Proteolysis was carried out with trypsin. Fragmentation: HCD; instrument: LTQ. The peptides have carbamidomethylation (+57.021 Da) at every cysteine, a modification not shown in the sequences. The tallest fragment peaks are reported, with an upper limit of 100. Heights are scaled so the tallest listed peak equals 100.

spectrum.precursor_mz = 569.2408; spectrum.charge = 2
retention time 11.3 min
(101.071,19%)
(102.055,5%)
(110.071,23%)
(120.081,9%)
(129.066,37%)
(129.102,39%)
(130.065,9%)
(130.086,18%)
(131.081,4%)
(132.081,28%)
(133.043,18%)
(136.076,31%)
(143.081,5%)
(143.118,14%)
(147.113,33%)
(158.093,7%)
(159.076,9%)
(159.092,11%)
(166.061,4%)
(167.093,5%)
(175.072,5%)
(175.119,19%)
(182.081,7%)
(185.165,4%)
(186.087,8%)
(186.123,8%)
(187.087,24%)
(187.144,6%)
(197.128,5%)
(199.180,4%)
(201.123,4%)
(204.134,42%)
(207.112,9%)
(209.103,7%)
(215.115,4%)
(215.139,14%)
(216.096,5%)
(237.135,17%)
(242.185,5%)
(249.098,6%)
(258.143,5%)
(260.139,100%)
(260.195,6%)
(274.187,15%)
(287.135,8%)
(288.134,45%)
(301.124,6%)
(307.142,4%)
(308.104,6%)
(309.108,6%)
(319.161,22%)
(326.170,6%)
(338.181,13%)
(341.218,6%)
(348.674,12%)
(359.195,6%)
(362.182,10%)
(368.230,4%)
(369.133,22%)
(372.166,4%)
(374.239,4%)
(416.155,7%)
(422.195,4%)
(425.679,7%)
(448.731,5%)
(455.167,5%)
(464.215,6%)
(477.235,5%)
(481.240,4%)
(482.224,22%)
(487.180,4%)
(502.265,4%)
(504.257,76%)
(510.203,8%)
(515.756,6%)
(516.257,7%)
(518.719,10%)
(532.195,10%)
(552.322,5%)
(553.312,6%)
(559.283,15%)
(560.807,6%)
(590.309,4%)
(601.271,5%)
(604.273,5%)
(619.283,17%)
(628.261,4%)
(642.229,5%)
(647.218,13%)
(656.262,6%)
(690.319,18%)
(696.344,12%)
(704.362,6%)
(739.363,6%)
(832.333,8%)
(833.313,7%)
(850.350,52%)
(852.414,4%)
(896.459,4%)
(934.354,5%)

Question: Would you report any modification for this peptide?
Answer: Yes, the peptide carries deamidation on N7.

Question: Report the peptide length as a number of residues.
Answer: 9 residues long.

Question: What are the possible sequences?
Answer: TWCAHYN[Deamidated]GK, 0.99

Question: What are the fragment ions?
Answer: a2 = 260.139, y7 = 850.350, b2 = 288.134, y2 = 204.134, y1-H2O = 129.102, y1 = 147.113, imm. Y = 136.076, imm. H = 110.071, y3 = 319.161, CAH internal = 369.133, y4 = 482.224, y1-NH3 = 130.086, imm. C(cam) = 133.043, y6 = 690.319, y5 = 619.283, imm. W = 159.092, CAHY internal = 532.195, y8++ = 518.719, y2-H2O = 186.123, y8-NH3++ = 510.203, y7++ = 425.679, HYN[Deamidated] internal = 416.155, b5 = 656.262, y4-H2O = 464.215, b7 = 934.354, a5 = 628.261, AHY internal = 372.166, b8-H2O++ = 487.180

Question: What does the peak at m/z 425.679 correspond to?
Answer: It is y7++ at m/z 425.679: the last 7 residues (CAHYNGK), charge 2+.

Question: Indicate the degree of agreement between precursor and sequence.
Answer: The m/z calculates to 569.2427, so the error is -3.4 ppm.

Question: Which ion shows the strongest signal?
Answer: The ion at m/z 260.139 is a2, corresponding to the first 2 residues (TW), charge 1+, minus CO.

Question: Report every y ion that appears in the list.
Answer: y1, y2, y3, y4, y5, y6, y7 and y8.